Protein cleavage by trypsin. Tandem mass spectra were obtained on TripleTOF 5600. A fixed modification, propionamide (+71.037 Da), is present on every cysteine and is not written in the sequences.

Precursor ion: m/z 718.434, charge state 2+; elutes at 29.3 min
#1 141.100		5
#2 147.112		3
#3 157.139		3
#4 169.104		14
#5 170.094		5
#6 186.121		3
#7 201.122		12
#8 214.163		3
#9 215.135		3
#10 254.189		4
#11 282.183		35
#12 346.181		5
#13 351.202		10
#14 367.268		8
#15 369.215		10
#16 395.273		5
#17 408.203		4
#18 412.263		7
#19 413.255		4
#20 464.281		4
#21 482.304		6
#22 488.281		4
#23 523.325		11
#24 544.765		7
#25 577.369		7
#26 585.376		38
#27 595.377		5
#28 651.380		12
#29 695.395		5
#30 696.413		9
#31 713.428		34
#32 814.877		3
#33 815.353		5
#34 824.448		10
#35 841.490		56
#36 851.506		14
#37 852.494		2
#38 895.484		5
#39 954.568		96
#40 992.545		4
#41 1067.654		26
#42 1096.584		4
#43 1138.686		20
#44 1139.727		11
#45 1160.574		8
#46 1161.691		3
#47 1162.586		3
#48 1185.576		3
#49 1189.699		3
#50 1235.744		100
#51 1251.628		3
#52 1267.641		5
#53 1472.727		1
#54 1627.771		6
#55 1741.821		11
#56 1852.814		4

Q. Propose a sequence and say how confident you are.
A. SLPAILQQPVTIR (0.99)

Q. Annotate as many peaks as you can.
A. 201.122 (b2); 351.202 (b4-H2O); 369.215 (b4); 464.281 (b5-H2O); 482.304 (b5); 523.325 (internal PAILQ); 577.369 (b6-H2O); 585.376 (y5); 595.377 (b6); 651.380 (internal PAILQQ); 696.413 (y6-NH3); 713.428 (y6); 824.448 (y7-NH3); 841.490 (y7); 851.506 (b8); 954.568 (y8); 1067.654 (y9); 1138.686 (y10); 1235.744 (y11)